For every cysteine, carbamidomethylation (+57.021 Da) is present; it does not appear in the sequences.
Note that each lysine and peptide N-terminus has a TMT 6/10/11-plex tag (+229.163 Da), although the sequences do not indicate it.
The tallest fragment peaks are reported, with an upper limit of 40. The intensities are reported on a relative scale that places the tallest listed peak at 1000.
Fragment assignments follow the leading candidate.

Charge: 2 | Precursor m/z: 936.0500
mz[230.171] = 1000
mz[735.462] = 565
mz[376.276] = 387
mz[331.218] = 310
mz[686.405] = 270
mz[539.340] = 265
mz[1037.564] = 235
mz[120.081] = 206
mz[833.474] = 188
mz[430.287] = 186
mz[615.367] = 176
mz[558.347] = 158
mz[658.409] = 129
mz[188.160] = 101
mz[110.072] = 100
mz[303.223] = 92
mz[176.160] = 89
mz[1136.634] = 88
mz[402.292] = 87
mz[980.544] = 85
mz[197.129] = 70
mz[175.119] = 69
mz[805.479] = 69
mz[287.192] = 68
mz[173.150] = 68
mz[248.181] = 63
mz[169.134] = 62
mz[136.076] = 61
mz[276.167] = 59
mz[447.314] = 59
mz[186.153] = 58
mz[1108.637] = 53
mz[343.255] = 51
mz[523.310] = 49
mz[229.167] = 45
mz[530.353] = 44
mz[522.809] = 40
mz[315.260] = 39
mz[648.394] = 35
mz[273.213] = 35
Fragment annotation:
Imm-F	120.08
Imm-Y	136.08
internal VP-CO	169.13
internal VP	197.13
whole tag	230.17
a1+	303.22
b1+	331.22
y1+	376.28
a2+	402.29
b2+	430.29
a3+	530.35
y2+	539.34
b3+	558.35
b4+	615.37
a5+	658.41
b5+	686.41
y4+	735.46
a6+	805.48
b6+	833.47
b7+	980.54
b8+	1037.56
a9+	1108.64
b9+	1136.63
Peptide call: TVQGAFFGVPVYK - 0.99
PTMs: only the fixed ones
Chemical formula: C85[13C]8H141N17[15N]2O21
Monoisotopic mass: 1870.0759 Da
Mass error: +5.1 ppm
Matched intensity: 82%
Taxon: Mus musculus
Measured neutral mass: 1870.085 Da
Residues the ladder does not order: P10-V11

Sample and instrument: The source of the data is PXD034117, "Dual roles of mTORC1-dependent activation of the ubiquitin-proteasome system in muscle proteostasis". In terms of species, the sample is from Mus musculus. Sample conditions: material: skeletal muscle. Digestion of the proteins employed trypsin. Mass spectrometer used: Q Exactive HF.